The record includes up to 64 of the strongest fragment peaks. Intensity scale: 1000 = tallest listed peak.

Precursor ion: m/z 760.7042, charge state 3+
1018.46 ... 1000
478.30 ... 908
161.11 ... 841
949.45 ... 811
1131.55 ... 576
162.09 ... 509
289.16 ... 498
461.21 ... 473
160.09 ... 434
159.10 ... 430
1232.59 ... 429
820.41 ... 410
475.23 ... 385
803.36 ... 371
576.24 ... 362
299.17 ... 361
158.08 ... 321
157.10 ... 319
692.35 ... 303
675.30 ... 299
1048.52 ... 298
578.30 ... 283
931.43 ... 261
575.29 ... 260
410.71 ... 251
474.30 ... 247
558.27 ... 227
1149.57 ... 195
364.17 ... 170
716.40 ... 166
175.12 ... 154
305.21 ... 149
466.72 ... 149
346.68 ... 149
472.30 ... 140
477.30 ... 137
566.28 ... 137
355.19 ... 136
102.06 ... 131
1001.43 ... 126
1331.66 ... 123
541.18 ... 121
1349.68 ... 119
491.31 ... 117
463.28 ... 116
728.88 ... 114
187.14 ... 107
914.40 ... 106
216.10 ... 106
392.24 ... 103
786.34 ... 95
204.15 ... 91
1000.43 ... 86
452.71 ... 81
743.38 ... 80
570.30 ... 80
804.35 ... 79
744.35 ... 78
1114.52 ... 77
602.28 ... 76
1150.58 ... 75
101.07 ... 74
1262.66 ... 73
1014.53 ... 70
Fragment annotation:
mz,ion
175.12,y1
289.16,y2
461.21,y4
576.24,y5
675.30,y6
803.36,y7
931.43,y8
1018.46,y9
1131.55,y10
1232.59,y11
1331.66,y12
392.24,b1
463.28,b2
578.30,b3
692.35,b4
820.41,b5
949.45,b6
1048.52,b7
1149.57,b8
1262.66,b9
1349.68,b10
786.34,y7-NH3
914.40,y8-NH3
1001.43,y9-NH3
1114.52,y10-NH3
216.10,int. SQ
101.07,imm Q
102.06,imm E
Peptide: [iTRAQ8plex]-SADNQEVTISQQVDGDNR
Assignment confidence: firm, 99%
Alternatives: none
Molecular formula: C84[13C]7H150N29[15N]O38; Calculated monoisotopic mass: 2279.0932 Da; Precursor error: -1.1 ppm; Share of listed intensity explained: 50%; Bonds covered: 16 of 17; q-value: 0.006; Precursor neutral mass: 2279.091 Da; Order taken from the database: G15-D16

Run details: Sample species: Phaeodactylum tricornutum. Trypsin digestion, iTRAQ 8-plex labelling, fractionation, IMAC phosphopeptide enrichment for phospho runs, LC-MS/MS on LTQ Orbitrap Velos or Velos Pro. Experimental condition: material: cells. Peptides were produced with trypsin as the protease. The instrument in this experiment was LTQ Orbitrap Velos.